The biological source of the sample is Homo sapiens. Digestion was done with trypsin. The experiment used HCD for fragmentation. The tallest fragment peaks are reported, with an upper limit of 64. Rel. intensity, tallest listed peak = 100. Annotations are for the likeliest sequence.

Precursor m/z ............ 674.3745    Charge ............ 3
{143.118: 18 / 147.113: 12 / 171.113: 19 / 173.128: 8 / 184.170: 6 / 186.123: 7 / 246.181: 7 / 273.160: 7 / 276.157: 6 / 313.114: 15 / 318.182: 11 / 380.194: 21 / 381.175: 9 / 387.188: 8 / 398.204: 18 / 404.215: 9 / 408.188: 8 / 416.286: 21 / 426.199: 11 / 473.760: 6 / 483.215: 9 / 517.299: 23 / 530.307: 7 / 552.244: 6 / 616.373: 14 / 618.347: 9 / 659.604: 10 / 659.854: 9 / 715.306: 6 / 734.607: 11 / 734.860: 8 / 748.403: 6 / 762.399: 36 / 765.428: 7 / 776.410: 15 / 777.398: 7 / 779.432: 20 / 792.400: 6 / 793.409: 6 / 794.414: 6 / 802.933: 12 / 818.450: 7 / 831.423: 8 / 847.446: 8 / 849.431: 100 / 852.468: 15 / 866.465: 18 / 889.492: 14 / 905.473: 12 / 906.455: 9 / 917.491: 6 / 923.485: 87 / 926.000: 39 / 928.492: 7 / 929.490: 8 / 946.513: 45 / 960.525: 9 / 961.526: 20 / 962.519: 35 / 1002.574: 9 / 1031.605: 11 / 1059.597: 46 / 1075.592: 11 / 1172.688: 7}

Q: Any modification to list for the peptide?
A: No, nothing to report.

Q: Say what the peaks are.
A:
a2 143.118
y1 147.113
b2 171.113
y2 246.181
b3 318.182
y4 416.286
b9^2 473.760
b10^2 530.307
y6 618.347
y8 762.399
b16-H2O^2 794.414
y16^2 802.933
b8 818.450
y9-H2O 831.423
y9 849.431
y17^2 852.468
y18-NH3^2 917.491
y18^2 926.000
b9-H2O 928.492
b9-NH3 929.490
b9 946.513
y19^2 961.526
y10 962.519
a10 1031.605
b10 1059.597
y11 1075.592
b11 1172.688

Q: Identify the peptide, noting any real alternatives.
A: VAFVSRGTQLLSSGSDGLVK
Conf.: 0.99
Not ruled out: none in contention